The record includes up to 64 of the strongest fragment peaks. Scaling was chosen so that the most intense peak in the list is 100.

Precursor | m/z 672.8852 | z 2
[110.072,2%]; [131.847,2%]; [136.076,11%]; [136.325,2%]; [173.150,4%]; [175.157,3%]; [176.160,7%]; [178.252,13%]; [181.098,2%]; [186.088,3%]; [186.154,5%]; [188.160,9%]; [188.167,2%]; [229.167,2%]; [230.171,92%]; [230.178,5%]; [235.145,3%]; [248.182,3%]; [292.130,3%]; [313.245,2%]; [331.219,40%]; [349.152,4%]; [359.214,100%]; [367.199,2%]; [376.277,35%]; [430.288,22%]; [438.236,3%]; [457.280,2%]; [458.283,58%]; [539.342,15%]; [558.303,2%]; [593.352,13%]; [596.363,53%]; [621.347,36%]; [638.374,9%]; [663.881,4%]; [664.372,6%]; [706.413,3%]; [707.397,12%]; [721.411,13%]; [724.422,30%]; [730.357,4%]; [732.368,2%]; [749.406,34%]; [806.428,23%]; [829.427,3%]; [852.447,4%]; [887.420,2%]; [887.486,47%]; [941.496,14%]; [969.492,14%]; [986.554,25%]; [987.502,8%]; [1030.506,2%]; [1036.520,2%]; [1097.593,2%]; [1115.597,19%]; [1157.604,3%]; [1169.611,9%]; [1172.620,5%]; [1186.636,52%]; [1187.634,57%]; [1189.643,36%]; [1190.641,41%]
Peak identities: 376.277 y1, 539.342 y2, 596.363 y3, 724.422 y4, 887.486 y5, 986.554 y6, 359.214 b1, 458.283 b2, 621.347 b3, 749.406 b4, 806.428 b5, 969.492 b6, 706.413 y4-H2O, 707.397 y4-NH3, 331.219 a1, 430.288 a2, 593.352 a3, 721.411 a4, 941.496 a6, 663.881 precursor-H2O++, 664.372 precursor-NH3++, 186.088 internal-QG, 292.130 internal-YQ, 349.152 internal-YQG, 136.076 Y immonium, 230.171 intact tag
Likeliest peptide: (+229.16)-EVYQGYK(+229.16)
Est. probability: 0.99
PTMs: a TMT 6/10/11-plex tag on the N-terminus and a TMT 6/10/11-plex tag on K7
Error: +5.0 ppm
Intensity explained: 68%
Bond coverage: 6 of 6
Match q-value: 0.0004
Taxon: Desulfitobacterium hafniense
Measured neutral mass: 1343.756 Da
Order not fixed by the main ion series: none

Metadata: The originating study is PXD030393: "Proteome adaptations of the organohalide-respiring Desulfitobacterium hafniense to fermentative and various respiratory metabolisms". Derived from Desulfitobacterium hafniense DCB-2. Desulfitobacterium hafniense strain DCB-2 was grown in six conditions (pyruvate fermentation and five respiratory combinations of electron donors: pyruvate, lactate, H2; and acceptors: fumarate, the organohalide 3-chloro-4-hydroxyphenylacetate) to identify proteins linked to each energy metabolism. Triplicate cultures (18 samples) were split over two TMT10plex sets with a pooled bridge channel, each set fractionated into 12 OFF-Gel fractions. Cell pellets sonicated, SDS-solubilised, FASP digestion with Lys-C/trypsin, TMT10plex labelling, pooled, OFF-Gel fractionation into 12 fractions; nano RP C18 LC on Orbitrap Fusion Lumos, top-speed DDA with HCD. The sample: strain: DCB-2; material: cells; extract: OFF-Gel peptide fraction; fraction: 04. Protease for the digest: trypsin. Setup: Orbitrap Fusion Lumos, HCD.